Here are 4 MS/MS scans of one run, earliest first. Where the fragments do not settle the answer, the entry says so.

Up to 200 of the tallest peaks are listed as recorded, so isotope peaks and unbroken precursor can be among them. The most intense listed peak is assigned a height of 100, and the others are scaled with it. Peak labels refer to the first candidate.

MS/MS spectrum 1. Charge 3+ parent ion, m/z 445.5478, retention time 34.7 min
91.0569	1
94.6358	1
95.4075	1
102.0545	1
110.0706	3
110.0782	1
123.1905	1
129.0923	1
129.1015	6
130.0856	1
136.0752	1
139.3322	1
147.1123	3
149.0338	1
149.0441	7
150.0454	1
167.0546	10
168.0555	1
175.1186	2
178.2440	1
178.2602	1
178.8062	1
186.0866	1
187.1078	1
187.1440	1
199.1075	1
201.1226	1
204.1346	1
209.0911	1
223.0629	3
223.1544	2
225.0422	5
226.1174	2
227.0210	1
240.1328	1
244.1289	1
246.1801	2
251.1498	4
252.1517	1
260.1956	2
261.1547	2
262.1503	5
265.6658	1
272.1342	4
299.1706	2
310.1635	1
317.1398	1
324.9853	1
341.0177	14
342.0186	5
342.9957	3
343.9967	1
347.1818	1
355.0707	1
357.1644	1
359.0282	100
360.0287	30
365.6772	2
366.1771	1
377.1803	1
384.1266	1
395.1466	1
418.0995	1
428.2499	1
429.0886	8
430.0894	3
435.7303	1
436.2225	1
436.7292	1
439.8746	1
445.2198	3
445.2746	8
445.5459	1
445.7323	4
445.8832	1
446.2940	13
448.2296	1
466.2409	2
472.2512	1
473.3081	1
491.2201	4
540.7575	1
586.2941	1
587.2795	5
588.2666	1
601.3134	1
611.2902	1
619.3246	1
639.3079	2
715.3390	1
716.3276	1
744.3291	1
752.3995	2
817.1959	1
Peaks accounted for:
mz,ion
175.1186,y1
262.1503,y2
377.1803,y3
491.2201,y4
310.1635,y5^2+
272.1342,b2
472.2512,b4
587.2795,b5
716.3276,b6
365.6772,y6-H2O^2+
439.8746,p-NH3^3+
445.5459,p^3+
102.0545,immonium E
366.1771,y6-H2O^2+ isotope
445.8832,p^3+ isotope
Likeliest peptide: RN(deam)LSDEKNDSR (85%) or other (15%)

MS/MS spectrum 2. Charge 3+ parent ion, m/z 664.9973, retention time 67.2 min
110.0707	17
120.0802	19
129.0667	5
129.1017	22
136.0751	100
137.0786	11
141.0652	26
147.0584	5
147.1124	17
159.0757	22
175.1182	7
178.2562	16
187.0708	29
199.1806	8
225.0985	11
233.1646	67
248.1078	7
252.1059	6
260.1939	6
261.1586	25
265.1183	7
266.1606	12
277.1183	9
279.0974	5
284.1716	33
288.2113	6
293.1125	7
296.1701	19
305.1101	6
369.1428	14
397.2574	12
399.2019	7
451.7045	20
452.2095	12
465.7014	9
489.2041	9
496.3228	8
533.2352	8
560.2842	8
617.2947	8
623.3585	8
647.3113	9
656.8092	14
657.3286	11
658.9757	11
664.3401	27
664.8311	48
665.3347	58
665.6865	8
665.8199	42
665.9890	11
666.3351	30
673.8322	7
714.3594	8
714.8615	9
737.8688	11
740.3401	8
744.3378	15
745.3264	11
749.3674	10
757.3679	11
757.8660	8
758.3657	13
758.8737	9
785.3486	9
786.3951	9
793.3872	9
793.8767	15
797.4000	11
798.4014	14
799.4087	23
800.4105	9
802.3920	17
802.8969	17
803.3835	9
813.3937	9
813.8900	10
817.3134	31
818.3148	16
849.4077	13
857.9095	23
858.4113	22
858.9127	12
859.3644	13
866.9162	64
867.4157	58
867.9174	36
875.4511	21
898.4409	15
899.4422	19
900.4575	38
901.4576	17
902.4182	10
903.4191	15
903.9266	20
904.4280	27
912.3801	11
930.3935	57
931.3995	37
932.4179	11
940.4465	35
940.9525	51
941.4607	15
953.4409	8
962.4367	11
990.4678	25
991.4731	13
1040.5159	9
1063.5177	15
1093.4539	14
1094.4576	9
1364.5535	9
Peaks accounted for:
mz,ion
147.1124,y1
260.1939,y2
875.4511,y7
990.4678,y8
617.2947,y10^2+
673.8322,y11^2+
737.8688,y12^2+
802.3920,y13^2+
866.9162,y14^2+
940.4465,y15^2+
261.1586,b2
647.3113,b5
129.1017,y1-H2O
793.3872,y13-H2O^2+
793.8767,y13-NH3^2+
857.9095,y14-H2O^2+
233.1646,a2
120.0802,immonium F
802.8969,y13^2+ isotope
858.4113,y14-H2O^2+ isotope
858.9127,y14-H2O^2+ 2nd isotope
867.4157,y14^2+ isotope
867.9174,y14^2+ 2nd isotope
940.9525,y15^2+ isotope
941.4607,y15^2+ 2nd isotope
991.4731,y8 isotope
Likeliest peptide: LFEEQLDKN(deam)NEDEKLK (90%) or LFEEQLDKNN(deam)EDEKLK (5%)
These differ only in where the modification sits.

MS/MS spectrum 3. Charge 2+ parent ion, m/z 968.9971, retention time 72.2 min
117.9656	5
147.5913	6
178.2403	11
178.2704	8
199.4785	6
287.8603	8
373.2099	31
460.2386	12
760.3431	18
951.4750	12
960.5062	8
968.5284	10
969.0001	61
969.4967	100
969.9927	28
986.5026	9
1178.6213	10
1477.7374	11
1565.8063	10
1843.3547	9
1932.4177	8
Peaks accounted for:
mz,ion
373.2099,y3
460.2386,y4
951.4750,y9
760.3431,b7
986.5026,b9
1477.7374,b14
Likeliest peptide: KGSKEDN(deam)LIASGYLSPEK (60%) or other (40%)

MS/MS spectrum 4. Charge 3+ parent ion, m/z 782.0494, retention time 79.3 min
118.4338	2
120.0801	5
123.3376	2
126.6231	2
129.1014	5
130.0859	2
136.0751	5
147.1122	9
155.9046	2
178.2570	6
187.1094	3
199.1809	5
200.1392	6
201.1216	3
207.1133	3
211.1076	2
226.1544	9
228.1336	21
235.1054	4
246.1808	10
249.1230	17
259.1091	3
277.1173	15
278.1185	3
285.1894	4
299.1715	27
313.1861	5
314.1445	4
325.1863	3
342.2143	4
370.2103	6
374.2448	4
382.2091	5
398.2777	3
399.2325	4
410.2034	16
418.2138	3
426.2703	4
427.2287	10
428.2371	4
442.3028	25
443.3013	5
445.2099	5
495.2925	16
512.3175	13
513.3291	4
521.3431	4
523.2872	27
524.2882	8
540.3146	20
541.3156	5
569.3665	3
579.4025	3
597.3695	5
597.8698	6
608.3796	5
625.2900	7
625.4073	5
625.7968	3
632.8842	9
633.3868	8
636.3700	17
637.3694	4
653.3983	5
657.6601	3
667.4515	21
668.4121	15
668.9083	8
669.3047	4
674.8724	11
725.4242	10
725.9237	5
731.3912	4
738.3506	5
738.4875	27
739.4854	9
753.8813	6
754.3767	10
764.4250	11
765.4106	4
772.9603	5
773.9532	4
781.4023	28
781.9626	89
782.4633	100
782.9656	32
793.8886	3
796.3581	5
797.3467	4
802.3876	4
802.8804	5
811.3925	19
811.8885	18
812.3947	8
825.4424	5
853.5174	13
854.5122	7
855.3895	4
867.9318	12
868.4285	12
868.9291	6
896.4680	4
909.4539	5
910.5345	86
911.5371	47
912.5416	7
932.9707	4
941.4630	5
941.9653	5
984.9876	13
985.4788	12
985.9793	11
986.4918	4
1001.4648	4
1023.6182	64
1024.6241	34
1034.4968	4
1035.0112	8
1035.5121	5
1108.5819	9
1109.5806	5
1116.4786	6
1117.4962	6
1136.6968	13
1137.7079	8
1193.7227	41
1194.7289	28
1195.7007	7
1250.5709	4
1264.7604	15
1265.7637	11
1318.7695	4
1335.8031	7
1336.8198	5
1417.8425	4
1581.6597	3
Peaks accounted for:
mz,ion
147.1122,y1
374.2448,y3
1108.5819,y9
753.8813,y13^2+
811.3925,y14^2+
867.9318,y15^2+
941.4630,y16^2+
984.9876,y17^2+
1034.4968,y18^2+
277.1173,b2
129.1014,y1-H2O
130.0859,y1-NH3
802.3876,y14-H2O^2+
802.8804,y14-NH3^2+
932.9707,y16-NH3^2+
259.1091,b2-H2O
445.2099,b4-H2O
249.1230,a2
120.0801,immonium F
136.0751,immonium Y
278.1185,b2 isotope
754.3767,y13^2+ isotope
811.8885,y14^2+ isotope
812.3947,y14^2+ 2nd isotope
868.4285,y15^2+ isotope
868.9291,y15^2+ 2nd isotope
941.9653,y16^2+ isotope
1109.5806,y9 isotope
Likeliest peptide: EFVSFLN(deam)SSHSPYHTVHNIK (85%) or other (15%)

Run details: Enzyme used for proteolysis: trypsin. The experiment used HCD for fragmentation.